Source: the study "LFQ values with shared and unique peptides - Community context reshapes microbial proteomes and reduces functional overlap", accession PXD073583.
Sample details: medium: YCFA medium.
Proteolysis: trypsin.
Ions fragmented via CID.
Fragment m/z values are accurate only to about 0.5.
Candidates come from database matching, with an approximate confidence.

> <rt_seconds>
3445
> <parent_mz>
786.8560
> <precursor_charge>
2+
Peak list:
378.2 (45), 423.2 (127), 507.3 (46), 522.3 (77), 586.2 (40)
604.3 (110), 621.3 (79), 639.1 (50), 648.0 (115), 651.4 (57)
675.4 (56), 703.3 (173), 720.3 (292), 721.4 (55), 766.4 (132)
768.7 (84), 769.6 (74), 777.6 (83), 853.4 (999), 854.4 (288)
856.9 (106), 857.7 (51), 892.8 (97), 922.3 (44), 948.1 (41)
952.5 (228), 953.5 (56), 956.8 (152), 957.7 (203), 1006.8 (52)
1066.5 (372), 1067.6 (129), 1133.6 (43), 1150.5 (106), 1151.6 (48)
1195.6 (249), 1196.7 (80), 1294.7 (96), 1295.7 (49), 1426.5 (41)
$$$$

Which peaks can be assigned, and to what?
b3 at 378.2 | y3 at 423.2 | b4 at 507.3 | y4 at 522.3 | b5-NH3 at 604.3 | b5 at 621.3 | y11^2 at 648.0 | y5 at 651.4 | b6-NH3 at 703.3 | b6 at 720.3 | b6 isotope at 721.4 | y6 at 766.4 | y7 at 853.4 | y7 isotope at 854.4 | b8 at 922.3 | y8 at 952.5 | y8 isotope at 953.5 | y9 at 1066.5 | y9 isotope at 1067.6 | b10-NH3 at 1133.6 | b10 at 1150.5 | b10 isotope at 1151.6 | y10 at 1195.6 | y10 isotope at 1196.7 | y11 at 1294.7 | y11 isotope at 1295.7 | b12 at 1426.5

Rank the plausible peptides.
YDVENVSDEVFEK, 0.99

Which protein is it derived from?
Phosphoribosylformylglycinamidine synthase (SAMN02745229_03150, A0A1M6BFQ8, Butyrivibrio fibrisolvens), residues 42 to 54.

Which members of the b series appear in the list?
b3, b4, b5, b6, b8, b10 and b12.

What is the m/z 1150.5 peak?
The peak at m/z 1150.5 is the ion b10, which here means the first 10 residues (YDVENVSDEV), charge 1+.

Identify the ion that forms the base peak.
That's y7 at m/z 853.4, in other words the last 7 residues (SDEVFEK), charge 1+.